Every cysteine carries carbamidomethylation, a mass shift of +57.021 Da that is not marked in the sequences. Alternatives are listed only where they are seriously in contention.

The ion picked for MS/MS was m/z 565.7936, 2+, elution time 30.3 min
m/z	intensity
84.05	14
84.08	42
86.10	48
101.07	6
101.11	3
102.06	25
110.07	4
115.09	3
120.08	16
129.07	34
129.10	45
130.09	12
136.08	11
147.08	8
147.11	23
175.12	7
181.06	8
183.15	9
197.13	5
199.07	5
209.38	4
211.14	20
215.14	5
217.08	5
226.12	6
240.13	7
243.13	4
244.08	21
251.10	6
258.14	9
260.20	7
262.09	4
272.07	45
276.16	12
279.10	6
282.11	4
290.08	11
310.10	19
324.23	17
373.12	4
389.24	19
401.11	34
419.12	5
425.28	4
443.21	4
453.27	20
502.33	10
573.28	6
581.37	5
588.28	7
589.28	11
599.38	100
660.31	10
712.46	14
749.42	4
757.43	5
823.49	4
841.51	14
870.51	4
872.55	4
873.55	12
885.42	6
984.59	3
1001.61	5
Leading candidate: ECEIPLLEK
Assignment confidence: 99%
Modifications: only the fixed ones
Error: +3.3 ppm
Intensity explained: 67%
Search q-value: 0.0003
Protein: LOW QUALITY PROTEIN: complement factor H-like (LOC103669361, A0A384CM87)
Residues: 88-96
Observed mass: 1129.573 Da
Stretches of unproven order: E1-C2
Ions assigned:
84.05	14	imm. E-H2O
84.08	42	imm. K-NH3
86.10	48	imm. L/I
101.07	6	unknown
101.11	3	imm. K
102.06	25	a(1)+
110.07	4	unknown
115.09	3	unknown
120.08	16	unknown
129.07	34	unknown
129.10	45	y(1)-H2O+
130.09	12	y(1)-NH3+
136.08	11	unknown
147.08	8	unknown
147.11	23	y(1)+
175.12	7	unknown
181.06	8	unknown
183.15	9	internal IP-CO
197.13	5	unknown
199.07	5	unknown
209.38	4	unknown
211.14	20	internal IP
215.14	5	internal EI-CO
217.08	5	unknown
226.12	6	unknown
240.13	7	unknown
243.13	4	internal EI
244.08	21	unknown
251.10	6	unknown
258.14	9	y(2)-H2O+
260.20	7	unknown
262.09	4	a(2)+
272.07	45	b(2)-H2O+
276.16	12	y(2)+
279.10	6	unknown
282.11	4	unknown
290.08	11	b(2)+
310.10	19	unknown
324.23	17	internal IPL
373.12	4	unknown
389.24	19	y(3)+
401.11	34	b(3)-H2O+
419.12	5	b(3)+
425.28	4	unknown
443.21	4	unknown
453.27	20	internal EIPL
502.33	10	y(4)+
573.28	6	unknown
581.37	5	y(5)-H2O+
588.28	7	unknown
589.28	11	unknown
599.38	100	y(5)+
660.31	10	unknown
712.46	14	y(6)+
749.42	4	unknown
757.43	5	unknown
823.49	4	y(7)-H2O+
841.51	14	y(7)+
870.51	4	unknown
872.55	4	unknown
873.55	12	unknown
885.42	6	unknown
984.59	3	unknown
1001.61	5	unknown

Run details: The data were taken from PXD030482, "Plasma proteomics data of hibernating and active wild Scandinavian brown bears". Organism(s): Ursus arctos arctos. Sample conditions: material: blood plasma (EDTA); extract: 50K MWCO filter permeate. Protease for the digest: trypsin. Fragmentation: HCD; instrument: Q Exactive HF.